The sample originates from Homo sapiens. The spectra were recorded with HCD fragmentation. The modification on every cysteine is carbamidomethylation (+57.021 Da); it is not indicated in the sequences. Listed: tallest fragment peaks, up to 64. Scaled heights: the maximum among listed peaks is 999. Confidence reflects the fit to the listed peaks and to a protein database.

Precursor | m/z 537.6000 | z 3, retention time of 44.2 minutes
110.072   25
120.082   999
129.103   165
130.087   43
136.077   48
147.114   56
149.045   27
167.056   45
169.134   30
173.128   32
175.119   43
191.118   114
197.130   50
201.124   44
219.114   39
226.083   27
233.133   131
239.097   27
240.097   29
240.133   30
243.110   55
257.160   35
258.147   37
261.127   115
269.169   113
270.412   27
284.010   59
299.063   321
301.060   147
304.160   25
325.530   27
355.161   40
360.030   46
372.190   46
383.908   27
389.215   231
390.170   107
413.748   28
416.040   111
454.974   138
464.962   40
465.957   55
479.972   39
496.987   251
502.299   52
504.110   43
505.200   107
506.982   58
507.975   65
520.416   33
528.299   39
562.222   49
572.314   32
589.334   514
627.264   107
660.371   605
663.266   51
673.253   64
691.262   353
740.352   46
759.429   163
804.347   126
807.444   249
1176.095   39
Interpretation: M[+15.9949]IEDGEIFASINQK
Certainty: 0.99
Modifications: oxidation on M1; Mass error: +7.7 ppm; Protein: COP9 signalosome complex subunit 3 (COPS3, Q9UNS2); Organism: Homo sapiens; Order taken from the database: M1-I2, N12-Q13
Matched peaks: 120.08: imm F, 129.10: y1-H2O, 130.09: y1-NH3, 147.11: y1, 173.13: SI-CO internal, 191.12: FA-CO internal, 197.13: b2-CH4SO, 201.12: SI internal, 219.11: FA internal, 233.13: a2, 243.11: NQ internal, 257.16: y2-H2O, 258.15: y2-NH3, 261.13: b2, 372.19: y3-NH3, 389.22: y3, 390.17: b3, 502.30: y4, 505.20: b4, 562.22: b5, 572.31: y5-NH3, 589.33: y5, 627.26: b6-CH4SO, 660.37: y6, 663.27: a6, 673.25: b6-H2O, 691.26: b6, 740.35: b7-CH4SO, 804.35: b7, 807.44: y7